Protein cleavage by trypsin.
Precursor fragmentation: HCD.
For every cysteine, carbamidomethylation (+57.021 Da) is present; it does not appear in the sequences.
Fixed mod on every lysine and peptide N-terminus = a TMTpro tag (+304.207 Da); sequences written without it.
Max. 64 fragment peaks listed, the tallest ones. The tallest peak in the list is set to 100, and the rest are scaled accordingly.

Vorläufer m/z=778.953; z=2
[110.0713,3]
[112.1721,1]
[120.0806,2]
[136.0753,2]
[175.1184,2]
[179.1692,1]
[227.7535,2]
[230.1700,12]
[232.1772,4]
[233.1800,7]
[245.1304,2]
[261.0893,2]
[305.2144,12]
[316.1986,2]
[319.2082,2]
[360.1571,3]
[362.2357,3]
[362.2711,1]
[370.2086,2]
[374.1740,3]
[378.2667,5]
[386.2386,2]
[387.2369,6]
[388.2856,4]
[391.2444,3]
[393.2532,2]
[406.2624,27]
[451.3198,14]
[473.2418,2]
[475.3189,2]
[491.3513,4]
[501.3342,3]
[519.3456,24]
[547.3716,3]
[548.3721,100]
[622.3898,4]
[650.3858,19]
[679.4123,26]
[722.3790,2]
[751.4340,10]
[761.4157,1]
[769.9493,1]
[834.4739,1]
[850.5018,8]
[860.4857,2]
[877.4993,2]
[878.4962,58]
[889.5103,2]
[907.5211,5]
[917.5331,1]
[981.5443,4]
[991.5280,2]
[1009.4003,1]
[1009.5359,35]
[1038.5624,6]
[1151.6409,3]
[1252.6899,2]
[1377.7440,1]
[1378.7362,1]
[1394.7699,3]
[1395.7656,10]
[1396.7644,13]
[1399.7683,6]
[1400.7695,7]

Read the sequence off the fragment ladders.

Taking the precursor at m/z 778.953 with its charge of 2+, we get a neutral mass of 1555.891 Da.

From a start of water plus a proton (19.018), the y ions read from the C-terminal end:
y1 451.3198: +432.3020 = K(+304.21)
y2 548.3721: +97.0523 = P
y3 679.4123: +131.0402 = M
y5 907.5211: +228.1088 = perhaps D + L/I, or E + V, or M + P (order unknown)
y6 1038.5624: +131.0413 = M
y7 1151.6409: +113.0785 = L/I
From the final y ion to the full peptide (MH+): 405.26 = T with the terminal +304.21

Starting from a proton (1.007), the b series reads from the N-terminus:
b1 406.2624: +405.2551 = T with the terminal +304.21
b2 519.3456: +113.0832 = L/I
b3 650.3858: +131.0402 = M
b5 878.4962: +228.1104 = perhaps D + L/I, or E + V, or M + P (order unknown)
b6 1009.5359: +131.0397 = M
From the final b ion to the whole peptide (MH+ minus water): 529.35 = perhaps K(+304.21) + P (order unknown)

What the steps support is TLM(228.1104 Da)MPK; they leave the rest open. Mass does not tell L from I, so L stands for either.

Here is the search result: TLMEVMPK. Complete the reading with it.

EV weighs 228.111, for the gap of 228.1104.
Its calculated mass is 1555.896 Da, and the precursor gives 1555.891.

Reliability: very high
Annotated peaks: internal LM = 245.1304, internal ME = 261.0893, tag ion = 305.2144, internal MEV = 360.1571, internal LME = 374.1740, a1 = 378.2667, b1 = 406.2624, y1 = 451.3198, internal LMEV = 473.2418, a2 = 491.3513, b2-H2O = 501.3342, b2 = 519.3456, y2 = 548.3721, a3 = 622.3898, b3 = 650.3858, y3 = 679.4123, b4-H2O = 761.4157, parent-H2O 2+ = 769.9493, a5 = 850.5018, b5-H2O = 860.4857, b5 = 878.4962, y5-H2O = 889.5103, y5 = 907.5211, a6 = 981.5443, b6-H2O = 991.5280, b6 = 1009.5359, y6 = 1038.5624, y7 = 1151.6409